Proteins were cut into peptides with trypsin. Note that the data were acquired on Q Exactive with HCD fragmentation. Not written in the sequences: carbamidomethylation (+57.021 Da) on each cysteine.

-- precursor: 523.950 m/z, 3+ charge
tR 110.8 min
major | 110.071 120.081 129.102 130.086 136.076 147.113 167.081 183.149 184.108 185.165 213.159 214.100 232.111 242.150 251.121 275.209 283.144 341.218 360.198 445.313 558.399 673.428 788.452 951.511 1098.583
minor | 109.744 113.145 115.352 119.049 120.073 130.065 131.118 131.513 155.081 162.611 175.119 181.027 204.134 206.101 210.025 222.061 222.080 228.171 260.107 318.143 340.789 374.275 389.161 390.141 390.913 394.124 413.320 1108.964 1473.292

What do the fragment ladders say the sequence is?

Taking the precursor at m/z 523.950 with its charge of 3+, we get a neutral mass of 1568.828 Da.

y series, read from the C-terminus, starting from water plus a proton (19.018):
y1 147.113: +128.095 = K
y2 275.209: +128.096 = K
y3 374.275: +99.066 = V
y4 445.313: +71.038 = A
y5 558.399: +113.086 = L/I
y6 673.428: +115.029 = D
y7 788.452: +115.024 = D
y8 951.511: +163.059 = Y
y9 1098.583: +147.072 = F
MH+ - last y ion: 471.25 = a gap, not read here

The b ions, taken from the N-terminus, build up from a proton (1.007):
b2 213.159: +212.152 = possibly L/I + V
b3 341.218: +128.059 = Q

The complement of y 1098.583 lies 131.04 from b 341.218: M

Putting the steps together: <gap 212.152>QMFYDDLAVKK. This is not a full sequence. L = Leu or Ile.

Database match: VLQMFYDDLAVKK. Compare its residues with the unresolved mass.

212.152: VL, 212.152 by calculation
The whole peptide comes to 1568.827 Da, against 1568.828 measured.

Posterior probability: 99%
What each peak is:
147.113,y1
275.209,y2
374.275,y3
445.313,y4
558.399,y5
673.428,y6
788.452,y7
951.511,y8
1098.583,y9
213.159,b2
341.218,b3
129.102,y1-H2O
130.086,y1-NH3
185.165,a2
228.171,int VK
232.111,int QM-CO
242.150,int LQ
260.107,int QM
394.124,int YDD
120.081,F immonium
136.076,Y immonium